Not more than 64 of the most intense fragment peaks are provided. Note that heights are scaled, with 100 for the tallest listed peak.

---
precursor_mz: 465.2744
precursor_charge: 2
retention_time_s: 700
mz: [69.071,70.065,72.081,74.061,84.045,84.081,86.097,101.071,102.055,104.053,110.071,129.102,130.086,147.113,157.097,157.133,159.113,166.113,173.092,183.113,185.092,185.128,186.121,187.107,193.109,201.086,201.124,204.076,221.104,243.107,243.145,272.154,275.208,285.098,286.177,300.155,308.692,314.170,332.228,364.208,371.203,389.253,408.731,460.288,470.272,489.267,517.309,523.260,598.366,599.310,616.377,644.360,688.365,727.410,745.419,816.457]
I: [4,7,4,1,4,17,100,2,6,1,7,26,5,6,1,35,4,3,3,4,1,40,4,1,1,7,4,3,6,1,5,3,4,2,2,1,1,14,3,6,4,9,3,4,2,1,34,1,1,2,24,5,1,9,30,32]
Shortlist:
* IAEVGAGGKK: 0.99
Modified residues: none
Theoretical neutral mass: 928.5342 Da
Organism: Mytilus edulis
Observed mass: 928.534 Da
Residues the ladder does not order: none
Explained peaks:
imm V: 72.081
imm E-18: 84.045
imm K-17: 84.081
imm L/I: 86.097
imm E: 102.055
y1-18: 129.102
y1-17: 130.086
y1: 147.113
VG internal: 157.097
a2: 157.133
AE-28 internal: 173.092
b2: 185.128
AE internal: 201.086
GAGG internal: 243.107
GGK internal: 243.145
y2: 275.208
a3: 286.177
AEV internal: 300.155
y7(2+): 308.692
b3: 314.170
y3: 332.228
y8-18(2+): 364.208
y4: 389.253
y9(2+): 408.731
y5: 460.288
y6: 517.309
y7: 616.377
y8-18: 727.410
y8: 745.419
y9: 816.457

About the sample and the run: Source organism: Mytilus edulis. Sample details: material: digestive gland mitochondria; extract: phosphoprotein enrichment; treatment: hypoxia-reoxygenation (10 min anoxia, 15 min reoxygenation). Protease used: trypsin. Acquired on Q Exactive.